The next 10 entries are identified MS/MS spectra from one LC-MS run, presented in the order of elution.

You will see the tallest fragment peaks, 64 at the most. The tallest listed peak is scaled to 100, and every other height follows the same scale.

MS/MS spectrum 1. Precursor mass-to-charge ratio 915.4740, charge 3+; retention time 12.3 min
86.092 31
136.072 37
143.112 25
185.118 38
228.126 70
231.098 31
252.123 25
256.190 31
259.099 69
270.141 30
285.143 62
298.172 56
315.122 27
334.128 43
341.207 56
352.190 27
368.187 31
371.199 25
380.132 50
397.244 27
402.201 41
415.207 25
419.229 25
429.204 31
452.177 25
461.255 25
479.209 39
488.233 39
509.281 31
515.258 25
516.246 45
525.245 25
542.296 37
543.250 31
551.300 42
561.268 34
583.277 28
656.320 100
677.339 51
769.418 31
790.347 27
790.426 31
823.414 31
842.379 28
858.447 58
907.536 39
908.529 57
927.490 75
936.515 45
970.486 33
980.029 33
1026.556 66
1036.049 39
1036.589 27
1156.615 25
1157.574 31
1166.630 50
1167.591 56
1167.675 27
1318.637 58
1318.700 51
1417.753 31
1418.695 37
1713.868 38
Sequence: EFGLNLIATAPTVVYEVHLTDNSIK
Conf.: 0.90
Mods: none
Theoretical neutral mass: 2743.4432 Da
Cleavages seen: 8 of 24
Order not shown by the fragments: E1-N5, I7-V13, Y15-E16, T20-K25
Matched peaks:
927.49: y8
1026.56: y9
1318.64: y11
677.34: y6
1036.05: y19^2
561.27: b5
769.42: b7-H2O
1417.75: y12
543.25: b5-H2O
790.43: y7

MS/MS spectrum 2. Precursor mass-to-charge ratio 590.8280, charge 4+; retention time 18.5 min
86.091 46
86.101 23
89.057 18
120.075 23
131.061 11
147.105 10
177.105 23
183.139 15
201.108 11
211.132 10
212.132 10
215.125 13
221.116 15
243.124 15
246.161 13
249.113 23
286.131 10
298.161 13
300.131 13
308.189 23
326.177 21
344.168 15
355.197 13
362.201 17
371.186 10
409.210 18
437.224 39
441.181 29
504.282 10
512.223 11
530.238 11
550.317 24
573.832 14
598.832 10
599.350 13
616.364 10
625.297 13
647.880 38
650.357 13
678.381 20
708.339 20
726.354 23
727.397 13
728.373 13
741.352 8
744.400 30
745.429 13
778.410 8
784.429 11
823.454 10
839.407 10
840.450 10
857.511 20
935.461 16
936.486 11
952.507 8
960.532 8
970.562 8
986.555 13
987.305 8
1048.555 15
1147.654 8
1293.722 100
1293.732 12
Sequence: ADIETLTIPIPPLEIQQEIVK
Conf.: 0.90
Mods: none
Theoretical neutral mass: 2359.3250 Da
Cleavages seen: 6 of 20
Order not shown by the fragments: A1-T5, L6-I10, I15-Q16, Q17-K21
Matched peaks:
550.32: y9^2
726.35: b7-H2O
857.51: y7
599.35: y5-NH3
727.40: y6-NH3
986.56: y8
1293.73: y11
530.24: b5
936.49: b9-H2O
512.22: b5-H2O
616.36: y5

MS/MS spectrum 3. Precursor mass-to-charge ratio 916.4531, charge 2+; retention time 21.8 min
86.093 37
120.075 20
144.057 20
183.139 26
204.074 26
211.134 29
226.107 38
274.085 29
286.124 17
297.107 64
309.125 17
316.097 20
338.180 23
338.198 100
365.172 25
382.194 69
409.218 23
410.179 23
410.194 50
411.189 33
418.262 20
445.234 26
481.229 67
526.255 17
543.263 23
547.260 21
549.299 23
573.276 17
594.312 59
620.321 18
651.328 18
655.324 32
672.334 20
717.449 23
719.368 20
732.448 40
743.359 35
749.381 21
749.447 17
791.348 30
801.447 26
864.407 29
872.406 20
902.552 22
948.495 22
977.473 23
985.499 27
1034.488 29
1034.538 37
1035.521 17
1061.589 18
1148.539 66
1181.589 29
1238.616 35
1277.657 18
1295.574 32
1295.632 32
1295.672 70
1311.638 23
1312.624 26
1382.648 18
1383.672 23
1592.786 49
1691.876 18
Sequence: (pyro)-QILAQGGFGLDEAMASIK
Conf.: 0.90
Mods: cyclisation to pyroglutamate on the N-terminus
Theoretical neutral mass: 1830.9186 Da
Cleavages seen: 8 of 17
Order not shown by the fragments: Q1-Q5, G9-L10, E12-A13, A15-K18
Matched peaks:
1034.54: y10
1238.62: y12
1295.63: y13
864.41: y8
1181.59: y11
549.30: y5
749.38: y7
418.26: y4

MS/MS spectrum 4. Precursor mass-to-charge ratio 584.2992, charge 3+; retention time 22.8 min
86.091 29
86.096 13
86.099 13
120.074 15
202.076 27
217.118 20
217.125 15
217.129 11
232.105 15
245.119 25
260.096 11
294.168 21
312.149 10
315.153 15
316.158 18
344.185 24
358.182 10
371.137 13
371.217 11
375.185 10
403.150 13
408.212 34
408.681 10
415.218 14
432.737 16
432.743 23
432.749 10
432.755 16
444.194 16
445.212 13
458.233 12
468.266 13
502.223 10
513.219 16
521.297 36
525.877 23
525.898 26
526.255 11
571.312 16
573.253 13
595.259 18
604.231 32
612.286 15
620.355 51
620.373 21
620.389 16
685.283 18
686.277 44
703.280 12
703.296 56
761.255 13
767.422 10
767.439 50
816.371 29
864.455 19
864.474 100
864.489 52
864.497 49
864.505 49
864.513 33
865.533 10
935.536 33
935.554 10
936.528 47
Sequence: SNIEC(cam)VIAPFVLNFK
Conf.: 0.90
Mods: carbamidomethylation on C5
Theoretical neutral mass: 1749.9124 Da
Cleavages seen: 7 of 14
Order not shown by the fragments: S1-C5, L12-K15
Matched peaks:
703.30: b6
767.44: y6
864.50: y7
686.28: b6-NH3
521.30: y4
935.54: y8
604.23: b5
816.37: b7
620.37: y5
685.28: b6-H2O
432.76: y7^2
86.10: immonium L/I
468.27: y8^2

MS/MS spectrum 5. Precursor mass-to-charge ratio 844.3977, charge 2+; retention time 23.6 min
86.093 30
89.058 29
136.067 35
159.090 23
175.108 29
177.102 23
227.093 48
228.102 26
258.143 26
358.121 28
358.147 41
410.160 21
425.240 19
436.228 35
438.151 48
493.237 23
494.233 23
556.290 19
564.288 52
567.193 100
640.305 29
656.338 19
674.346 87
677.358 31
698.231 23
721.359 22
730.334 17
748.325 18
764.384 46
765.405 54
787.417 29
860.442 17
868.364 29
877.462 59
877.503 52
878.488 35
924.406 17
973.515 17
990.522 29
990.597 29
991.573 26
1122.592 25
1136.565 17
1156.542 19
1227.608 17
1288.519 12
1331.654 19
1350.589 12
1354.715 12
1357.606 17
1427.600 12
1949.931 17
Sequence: (pyro)-QNDPEMILSLAGGGFR
Conf.: 0.90
Mods: cyclisation to pyroglutamate on the N-terminus
Theoretical neutral mass: 1686.8036 Da
Cleavages seen: 9 of 15
Order not shown by the fragments: Q1-D3, A11-G12, G13-R16
Matched peaks:
567.19: b5
674.35: y13^2
564.29: y6
877.50: y9
438.15: b4
436.23: y4
677.36: y7
86.09: immonium L/I
698.23: b6
860.44: y9-NH3
924.41: b8

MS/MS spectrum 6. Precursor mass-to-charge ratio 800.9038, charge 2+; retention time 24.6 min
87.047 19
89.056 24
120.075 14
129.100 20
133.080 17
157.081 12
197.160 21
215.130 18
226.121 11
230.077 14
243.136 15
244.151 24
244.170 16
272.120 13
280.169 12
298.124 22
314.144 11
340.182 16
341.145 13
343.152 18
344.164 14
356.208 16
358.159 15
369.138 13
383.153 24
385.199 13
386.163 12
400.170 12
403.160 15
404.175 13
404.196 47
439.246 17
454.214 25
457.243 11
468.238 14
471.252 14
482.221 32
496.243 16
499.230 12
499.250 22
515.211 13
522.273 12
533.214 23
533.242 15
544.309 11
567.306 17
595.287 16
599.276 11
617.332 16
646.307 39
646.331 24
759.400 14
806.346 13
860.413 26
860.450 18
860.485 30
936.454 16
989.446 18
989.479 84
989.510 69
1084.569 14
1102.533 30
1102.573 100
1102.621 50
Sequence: GVDNLLETLLEC(cam)PK
Conf.: 0.99
Mods: carbamidomethylation on C12
Theoretical neutral mass: 1599.8178 Da
Cleavages seen: 10 of 13
Order not shown by the fragments: G1-D3, P13-K14
Matched peaks:
1102.57: y9
989.51: y8
404.20: y3
482.22: b5-NH3
646.33: y5
499.25: b5
860.45: y7
244.17: y2
533.24: y4
1084.57: y9-H2O
759.40: y6
471.25: a5
369.14: b4-NH3
272.12: b3
386.16: b4

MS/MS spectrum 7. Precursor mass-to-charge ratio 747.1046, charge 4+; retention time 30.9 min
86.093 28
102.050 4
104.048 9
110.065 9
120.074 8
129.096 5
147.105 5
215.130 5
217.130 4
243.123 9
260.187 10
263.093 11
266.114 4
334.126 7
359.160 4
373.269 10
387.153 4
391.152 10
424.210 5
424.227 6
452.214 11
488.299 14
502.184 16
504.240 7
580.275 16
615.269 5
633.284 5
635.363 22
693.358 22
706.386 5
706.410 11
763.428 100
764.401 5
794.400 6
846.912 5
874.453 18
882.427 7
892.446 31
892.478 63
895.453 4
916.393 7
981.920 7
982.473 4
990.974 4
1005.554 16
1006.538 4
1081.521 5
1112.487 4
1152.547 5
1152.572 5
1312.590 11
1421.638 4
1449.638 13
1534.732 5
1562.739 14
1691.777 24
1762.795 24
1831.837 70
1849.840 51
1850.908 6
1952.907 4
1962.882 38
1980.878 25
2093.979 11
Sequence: GVSAHQITTGEAC(cam)HLEASMIEGAFDLLK
Conf.: 0.99
Mods: carbamidomethylation on C13
Theoretical neutral mass: 2984.4372 Da
Cleavages seen: 19 of 27
Order not shown by the fragments: G1-H5, G10-E11, D25-K28
Matched peaks:
763.43: y7
1831.84: b18-H2O
892.48: y8
1849.84: b18
1962.88: b19-H2O
1980.88: b19
1691.78: b16
1762.80: b17
635.36: y5
693.36: b7
874.45: y8-H2O
1005.55: y9
580.28: b6
488.30: y4
1562.74: b15
1449.64: b14
2093.98: b20
1312.59: b13
452.21: b5
706.41: y6
981.92: b19-H2O^2
794.40: b8
424.23: a5
1081.52: b11
1534.73: a15
1152.57: b12
895.45: b9

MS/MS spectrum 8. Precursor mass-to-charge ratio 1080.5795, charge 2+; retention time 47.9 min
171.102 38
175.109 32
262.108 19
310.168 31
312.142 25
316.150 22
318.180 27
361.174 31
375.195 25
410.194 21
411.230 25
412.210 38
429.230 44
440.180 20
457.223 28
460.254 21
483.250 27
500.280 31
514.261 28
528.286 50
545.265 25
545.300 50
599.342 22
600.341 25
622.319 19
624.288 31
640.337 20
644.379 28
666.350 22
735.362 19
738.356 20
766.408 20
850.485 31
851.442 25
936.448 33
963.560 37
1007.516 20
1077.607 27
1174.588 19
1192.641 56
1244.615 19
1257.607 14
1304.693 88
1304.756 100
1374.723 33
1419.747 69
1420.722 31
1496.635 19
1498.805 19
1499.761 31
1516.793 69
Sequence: VAVFNLPDLNNLAITNYIR
Conf.: 0.90
Mods: none
Theoretical neutral mass: 2159.1739 Da
Cleavages seen: 7 of 18
Order not shown by the fragments: V1-L6, L9-N10, A13-I14, T15-R19
Matched peaks:
1304.76: y11
1419.75: y12
1516.79: y13
963.56: y8
850.49: y7
1499.76: y13-NH3
514.26: b5-NH3
644.38: b6
1077.61: y9
318.18: int AVF
666.35: y5
1498.81: y13-H2O

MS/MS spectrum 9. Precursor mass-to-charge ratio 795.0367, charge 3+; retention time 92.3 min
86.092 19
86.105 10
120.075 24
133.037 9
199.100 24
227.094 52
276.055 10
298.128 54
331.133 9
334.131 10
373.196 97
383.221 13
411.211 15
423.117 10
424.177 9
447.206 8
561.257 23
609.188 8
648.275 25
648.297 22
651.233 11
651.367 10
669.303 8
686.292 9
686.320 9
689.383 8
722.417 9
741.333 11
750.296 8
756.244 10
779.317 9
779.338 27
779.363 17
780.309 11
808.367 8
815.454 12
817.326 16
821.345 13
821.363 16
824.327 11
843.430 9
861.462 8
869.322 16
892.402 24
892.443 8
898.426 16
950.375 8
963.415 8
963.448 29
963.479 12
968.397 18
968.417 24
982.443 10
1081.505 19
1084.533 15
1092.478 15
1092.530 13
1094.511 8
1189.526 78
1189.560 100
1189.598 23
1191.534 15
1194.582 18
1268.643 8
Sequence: VLC(cam)DFDAFLLPEALMSGMPEK
Conf.: 0.90
Mods: carbamidomethylation on C3
Theoretical neutral mass: 2382.1310 Da
Cleavages seen: 9 of 20
Order not shown by the fragments: V1-C3, D4-A7, P11-E12, S16-K21
Matched peaks:
1189.56: y11
373.20: b3
779.34: y7
968.42: b8
648.30: y6
1081.51: b9
1194.58: b10
821.35: b7
963.48: y9
892.44: y8

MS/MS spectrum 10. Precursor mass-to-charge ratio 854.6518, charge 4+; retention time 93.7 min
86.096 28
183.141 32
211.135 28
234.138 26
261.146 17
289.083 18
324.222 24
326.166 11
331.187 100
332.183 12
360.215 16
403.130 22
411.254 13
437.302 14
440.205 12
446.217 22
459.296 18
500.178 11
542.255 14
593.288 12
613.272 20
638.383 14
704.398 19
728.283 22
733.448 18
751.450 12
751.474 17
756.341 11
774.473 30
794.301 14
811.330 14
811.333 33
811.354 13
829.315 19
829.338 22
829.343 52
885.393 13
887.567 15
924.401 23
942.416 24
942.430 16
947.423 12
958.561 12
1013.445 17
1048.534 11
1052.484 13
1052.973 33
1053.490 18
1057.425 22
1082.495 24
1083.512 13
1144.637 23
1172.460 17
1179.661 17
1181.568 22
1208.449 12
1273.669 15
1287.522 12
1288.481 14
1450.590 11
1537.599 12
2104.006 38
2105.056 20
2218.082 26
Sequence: C(cam)QNPIDTLASVLPLISGVHLDDGDEYFDPSK
Conf.: 0.90
Mods: carbamidomethylation on C1
Theoretical neutral mass: 3414.6290 Da
Cleavages seen: 12 of 30
Order not shown by the fragments: C1-N3, P4-I5, D6-T7, A9-L12, P13-L14, I15-D21, G23-D24, D28-K31
Matched peaks:
829.34: b7
811.33: b7-H2O
86.10: immonium L/I
1082.50: b10-H2O
1057.43: y9
446.22: y4
1181.57: b11-H2O
403.13: b3
613.27: b5
1172.46: y10
942.43: b8
1052.48: y19^2
411.25: int PLIS
885.39: y7
593.29: y5
947.42: y17^2
756.34: y6
326.17: int PID

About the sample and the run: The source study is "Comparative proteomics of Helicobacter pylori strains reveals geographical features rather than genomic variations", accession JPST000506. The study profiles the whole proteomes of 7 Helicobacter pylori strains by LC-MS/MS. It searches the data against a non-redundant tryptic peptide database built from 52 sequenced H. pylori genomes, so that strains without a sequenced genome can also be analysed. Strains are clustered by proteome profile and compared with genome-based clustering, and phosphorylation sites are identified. Recorded for this sample: organism: Helicobacter pylori. Proteolytic enzyme: trypsin.